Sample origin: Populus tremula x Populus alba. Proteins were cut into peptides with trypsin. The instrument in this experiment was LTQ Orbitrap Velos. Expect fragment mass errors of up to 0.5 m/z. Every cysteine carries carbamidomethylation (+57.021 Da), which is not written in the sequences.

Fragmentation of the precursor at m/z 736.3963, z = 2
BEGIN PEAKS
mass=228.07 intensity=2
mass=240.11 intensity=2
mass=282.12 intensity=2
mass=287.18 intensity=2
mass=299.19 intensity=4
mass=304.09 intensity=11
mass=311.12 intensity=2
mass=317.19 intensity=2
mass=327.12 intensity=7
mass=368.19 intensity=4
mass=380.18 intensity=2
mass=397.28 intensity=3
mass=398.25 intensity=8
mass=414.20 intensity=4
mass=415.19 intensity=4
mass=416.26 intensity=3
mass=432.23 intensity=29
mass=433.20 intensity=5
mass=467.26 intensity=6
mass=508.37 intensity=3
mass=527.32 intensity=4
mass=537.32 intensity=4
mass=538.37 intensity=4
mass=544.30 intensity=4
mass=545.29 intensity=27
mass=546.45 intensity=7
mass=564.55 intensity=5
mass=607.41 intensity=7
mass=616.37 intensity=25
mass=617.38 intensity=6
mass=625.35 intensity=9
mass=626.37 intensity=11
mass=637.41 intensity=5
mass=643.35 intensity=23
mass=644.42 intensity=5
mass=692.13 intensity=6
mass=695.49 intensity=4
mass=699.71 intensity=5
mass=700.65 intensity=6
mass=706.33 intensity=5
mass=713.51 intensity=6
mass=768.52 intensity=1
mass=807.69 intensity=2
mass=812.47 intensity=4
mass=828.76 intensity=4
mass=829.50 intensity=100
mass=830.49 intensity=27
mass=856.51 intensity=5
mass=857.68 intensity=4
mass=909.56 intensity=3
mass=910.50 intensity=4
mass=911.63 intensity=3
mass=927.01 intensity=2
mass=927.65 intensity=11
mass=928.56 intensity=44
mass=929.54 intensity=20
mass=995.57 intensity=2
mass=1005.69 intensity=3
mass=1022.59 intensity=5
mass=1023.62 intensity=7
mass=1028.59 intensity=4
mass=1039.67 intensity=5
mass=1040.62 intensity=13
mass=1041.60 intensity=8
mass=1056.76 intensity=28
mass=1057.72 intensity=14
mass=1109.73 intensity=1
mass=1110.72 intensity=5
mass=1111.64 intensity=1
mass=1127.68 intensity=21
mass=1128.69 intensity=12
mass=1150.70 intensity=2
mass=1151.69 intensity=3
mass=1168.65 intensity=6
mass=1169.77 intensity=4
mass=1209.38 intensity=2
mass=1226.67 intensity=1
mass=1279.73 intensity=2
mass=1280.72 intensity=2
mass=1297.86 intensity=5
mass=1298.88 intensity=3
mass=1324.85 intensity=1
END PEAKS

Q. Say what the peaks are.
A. {"y2": 304.09, "y3": 432.23, "y4": 545.29, "y5": 616.37, "y7": 829.50, "y8": 928.56, "y9": 1056.76, "y10": 1127.68, "b5": 416.26, "b6": 544.30, "b7": 643.35, "b9": 856.51, "b10": 927.65, "b11": 1040.62, "b12": 1168.65, "b13": 1297.86, "y2-17": 287.18, "y3-18": 414.20, "y7-17": 812.47, "y9-17": 1039.67, "y10-18": 1109.73, "y10-17": 1110.72, "b3-18": 228.07, "b4-18": 327.12, "b5-18": 398.25, "b7-18": 625.35, "b7-17": 626.37, "b10-18": 909.56, "b11-18": 1022.59, "b11-17": 1023.62, "b12-18": 1150.70, "b12-17": 1151.69, "b13-18": 1279.73, "b13-17": 1280.72, "a4": 317.19, "y3 13C": 433.20, "y4 13C": 546.45, "y5 13C": 617.38, "b7 13C": 644.42, "y7 13C": 830.49, "b9 13C": 857.68, "y8 13C": 929.54, "b11 13C": 1041.60, "y9 13C": 1057.72, "y10-17 13C": 1111.64, "y10 13C": 1128.69, "b12 13C": 1169.77, "b13 13C": 1298.88}

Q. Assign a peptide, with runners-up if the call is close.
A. ASSVAQVVNALQER (prob. 99%)

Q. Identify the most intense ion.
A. The signal at m/z 829.50 is annotated y7: the last 7 residues (VNALQER), charge 1+.